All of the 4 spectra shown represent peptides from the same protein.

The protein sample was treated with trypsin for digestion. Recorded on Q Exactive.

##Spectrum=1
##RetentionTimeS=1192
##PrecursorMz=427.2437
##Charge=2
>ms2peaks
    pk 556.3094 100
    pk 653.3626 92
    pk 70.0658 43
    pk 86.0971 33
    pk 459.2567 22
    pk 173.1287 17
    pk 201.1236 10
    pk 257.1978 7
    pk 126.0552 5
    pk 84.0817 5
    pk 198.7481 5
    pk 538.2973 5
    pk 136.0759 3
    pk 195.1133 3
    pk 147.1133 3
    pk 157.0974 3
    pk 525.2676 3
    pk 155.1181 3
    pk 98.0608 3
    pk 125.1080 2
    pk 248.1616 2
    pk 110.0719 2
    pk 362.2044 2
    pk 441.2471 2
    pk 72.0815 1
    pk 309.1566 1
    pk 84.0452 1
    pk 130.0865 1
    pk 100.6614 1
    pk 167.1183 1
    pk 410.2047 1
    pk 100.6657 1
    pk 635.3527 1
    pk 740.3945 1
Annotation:
147.1133: y1 +K
248.1616: y2 +T
362.2044: y3 +N
459.2567: y4 +P
556.3094: y5 +P
653.3626: y6 +P
740.3945: y7 +S
201.1236: b2 +LS
130.0865: y1-NH3
441.2471: y4-H2O
538.2973: y5-H2O
635.3527: y6-H2O
173.1287: a2
167.1183: internal PP-CO
195.1133: internal PP
309.1566: internal PPN
410.2047: internal PPNT
70.0658: imm P
84.0817: imm K-NH3
86.0971: imm L/I
Peptide: LSPPPNTK
Confidence: near certain, 99%
Alternative assignments: none

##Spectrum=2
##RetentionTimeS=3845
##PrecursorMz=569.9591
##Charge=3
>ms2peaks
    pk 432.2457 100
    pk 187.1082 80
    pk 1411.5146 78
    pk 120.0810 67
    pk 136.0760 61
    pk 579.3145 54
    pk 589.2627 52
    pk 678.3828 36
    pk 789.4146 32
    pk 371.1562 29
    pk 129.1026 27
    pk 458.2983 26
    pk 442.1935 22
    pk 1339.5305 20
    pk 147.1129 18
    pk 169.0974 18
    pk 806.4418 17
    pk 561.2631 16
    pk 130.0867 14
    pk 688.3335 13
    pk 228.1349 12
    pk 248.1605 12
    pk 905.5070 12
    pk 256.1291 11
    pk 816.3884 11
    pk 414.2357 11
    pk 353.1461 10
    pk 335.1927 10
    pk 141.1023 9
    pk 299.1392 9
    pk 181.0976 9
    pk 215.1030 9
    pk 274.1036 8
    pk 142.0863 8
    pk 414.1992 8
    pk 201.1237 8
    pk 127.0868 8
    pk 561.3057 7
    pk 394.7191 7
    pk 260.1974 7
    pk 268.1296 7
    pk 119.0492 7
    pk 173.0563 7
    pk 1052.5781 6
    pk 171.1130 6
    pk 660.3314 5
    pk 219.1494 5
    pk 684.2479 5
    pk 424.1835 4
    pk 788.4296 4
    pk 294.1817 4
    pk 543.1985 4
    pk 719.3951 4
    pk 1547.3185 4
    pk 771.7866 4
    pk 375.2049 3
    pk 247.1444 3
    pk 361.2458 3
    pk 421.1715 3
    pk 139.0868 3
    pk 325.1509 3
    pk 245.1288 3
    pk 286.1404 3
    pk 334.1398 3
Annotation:
147.1129: y1 +K
248.1605: y2 +T
335.1927: y3 +S
432.2457: y4 +P
579.3145: y5 +F
678.3828: y6 +V
806.4418: y7 +Q
905.5070: y8 +V
1052.5781: y9 +F
215.1030: b2 +DV
129.1026: y1-H2O
130.0867: y1-NH3
414.2357: y4-H2O
561.3057: y5-H2O
788.4296: y7-H2O
789.4146: y7-NH3
394.7191: y7-H2O++
187.1082: a2
141.1023: internal PA-CO
169.0974: internal PA
219.1494: internal FV-CO
228.1349: internal VQ
245.1288: internal FP
247.1444: internal FV
256.1291: internal PAS
268.1296: internal PST-H2O
274.1036: internal ASD
286.1404: internal PST
334.1398: internal DAF
371.1562: internal PASD
375.2049: internal FVQ
421.1715: internal SDAF
442.1935: internal PASDA
589.2627: internal PASDAF
120.0810: imm F
Peptide: DVPASDAFVQVFPSTK
Confidence: near certain, 98%
Alternative assignments: none

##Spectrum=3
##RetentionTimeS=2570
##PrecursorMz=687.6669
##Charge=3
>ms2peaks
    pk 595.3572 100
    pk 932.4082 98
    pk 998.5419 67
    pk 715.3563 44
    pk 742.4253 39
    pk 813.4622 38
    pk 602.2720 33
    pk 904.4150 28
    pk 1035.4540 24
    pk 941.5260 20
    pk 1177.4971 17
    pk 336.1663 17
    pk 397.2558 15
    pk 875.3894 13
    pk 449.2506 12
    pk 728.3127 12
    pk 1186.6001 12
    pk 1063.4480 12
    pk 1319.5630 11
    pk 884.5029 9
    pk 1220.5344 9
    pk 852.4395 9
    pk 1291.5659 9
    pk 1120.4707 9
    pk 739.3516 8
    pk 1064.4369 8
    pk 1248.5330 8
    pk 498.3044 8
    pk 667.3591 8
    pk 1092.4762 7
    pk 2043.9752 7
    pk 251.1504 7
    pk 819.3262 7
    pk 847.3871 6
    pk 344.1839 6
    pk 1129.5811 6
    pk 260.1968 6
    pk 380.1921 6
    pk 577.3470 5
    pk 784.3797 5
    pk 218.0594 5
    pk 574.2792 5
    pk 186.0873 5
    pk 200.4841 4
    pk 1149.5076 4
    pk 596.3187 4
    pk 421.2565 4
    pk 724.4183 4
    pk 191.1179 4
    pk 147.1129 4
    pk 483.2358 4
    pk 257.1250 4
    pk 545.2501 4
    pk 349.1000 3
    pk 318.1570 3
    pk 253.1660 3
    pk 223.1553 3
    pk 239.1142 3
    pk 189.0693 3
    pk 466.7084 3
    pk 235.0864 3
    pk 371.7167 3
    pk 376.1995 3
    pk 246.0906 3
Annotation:
147.1129: y1 +K
260.1968: y2 +I
397.2558: y3 +H
498.3044: y4 +T
595.3572: y5 +P
742.4253: y6 +F
371.7167: y6++
813.4622: y7 +A
884.5029: y8 +A
941.5260: y9 +G
998.5419: y10 +G
1129.5811: y11 +M
1186.6001: y12 +G
545.2501: b4
602.2720: b5 +G
715.3563: b6 +I
875.3894: b7 +C[Carbamidomethyl]
932.4082: b8 +G
466.7084: b8++
1063.4480: b9 +M
1120.4707: b10 +G
1177.4971: b11 +G
1248.5330: b12 +A
1319.5630: b13 +A
577.3470: y5-H2O
724.4183: y6-H2O
253.1660: b2-NH3
574.2792: a5
847.3871: a7
904.4150: a8
1035.4540: a9
1092.4762: a10
1220.5344: a12
1291.5659: a13
186.0873: internal GGA
189.0693: internal GM
218.0594: internal C[Carbamidomethyl]G
223.1553: internal HI-CO
239.1142: internal TH
246.0906: internal GMG
251.1504: internal HI
257.1250: internal GGAA
318.1570: internal PTH-H2O
336.1663: internal PTH
349.1000: internal C[Carbamidomethyl]GM
449.2506: internal PTHI
483.2358: internal FPTH
Peptide: IRDC[Carbamidomethyl]GIC[Carbamidomethyl]GMGGAAFPTHIK
Confidence: near certain, 99%
Alternative assignments: none

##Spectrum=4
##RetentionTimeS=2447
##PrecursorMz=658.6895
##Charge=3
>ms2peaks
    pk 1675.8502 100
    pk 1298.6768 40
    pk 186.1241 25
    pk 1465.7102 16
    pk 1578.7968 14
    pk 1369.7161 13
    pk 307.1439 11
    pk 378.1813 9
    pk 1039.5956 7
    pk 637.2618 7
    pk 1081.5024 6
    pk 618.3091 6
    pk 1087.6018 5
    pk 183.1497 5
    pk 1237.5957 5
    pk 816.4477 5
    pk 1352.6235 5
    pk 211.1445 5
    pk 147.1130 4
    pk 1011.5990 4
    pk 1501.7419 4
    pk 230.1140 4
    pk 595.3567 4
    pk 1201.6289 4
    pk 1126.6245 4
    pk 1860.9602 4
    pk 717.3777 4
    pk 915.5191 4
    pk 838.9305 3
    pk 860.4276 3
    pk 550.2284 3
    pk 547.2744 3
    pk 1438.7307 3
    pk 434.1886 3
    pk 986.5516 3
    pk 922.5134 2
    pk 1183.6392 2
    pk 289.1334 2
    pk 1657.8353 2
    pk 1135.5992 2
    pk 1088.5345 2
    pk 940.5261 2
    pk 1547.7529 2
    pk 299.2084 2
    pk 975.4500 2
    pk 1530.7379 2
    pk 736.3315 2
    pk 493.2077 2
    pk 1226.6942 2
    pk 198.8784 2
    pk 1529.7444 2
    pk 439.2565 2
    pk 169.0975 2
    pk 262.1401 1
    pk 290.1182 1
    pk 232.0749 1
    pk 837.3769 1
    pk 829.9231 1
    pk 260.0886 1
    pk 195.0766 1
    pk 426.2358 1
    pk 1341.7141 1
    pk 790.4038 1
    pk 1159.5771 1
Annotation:
147.1130: y1 +K
307.1439: y2 +C[Carbamidomethyl]
378.1813: y3 +A
493.2077: y4 +D
550.2284: y5 +G
637.2618: y6 +S
736.3315: y7 +V
837.3769: y8 +T
1081.5024: y10 +PF
1237.5957: y11 +R
1352.6235: y12 +D
1465.7102: y13 +I
1578.7968: y14 +L
1675.8502: y15 +P
1860.9602: y17 +GK
299.2084: b3 +LGK
289.1334: y2-H2O
290.1182: y2-NH3
1657.8353: y15-H2O
829.9231: y15-NH3++
183.1497: internal PL-CO
186.1241: internal GK
211.1445: internal PL
232.0749: internal AC[Carbamidomethyl]
260.0886: internal SGD
439.2565: internal PLID
595.3567: internal PLIDR
Peptide: LGKPLIDRPFTVSGDAC[Carbamidomethyl]K
Confidence: near certain, 99%
Alternative assignments: none

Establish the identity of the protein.
Ion-translocating oxidoreductase complex subunit C (rnfC, A0A0B7GX01, Treponema phagedenis).

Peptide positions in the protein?
DVPASDAFVQVFPSTK (17-32), IRDCGICGMGGAAFPTHIK (127-145), LSPPPNTK (146-153), LGKPLIDRPFTVSGDACK (286-303).

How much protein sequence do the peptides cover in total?
The peptides cover 61 of the 473 residues, i.e. 13%.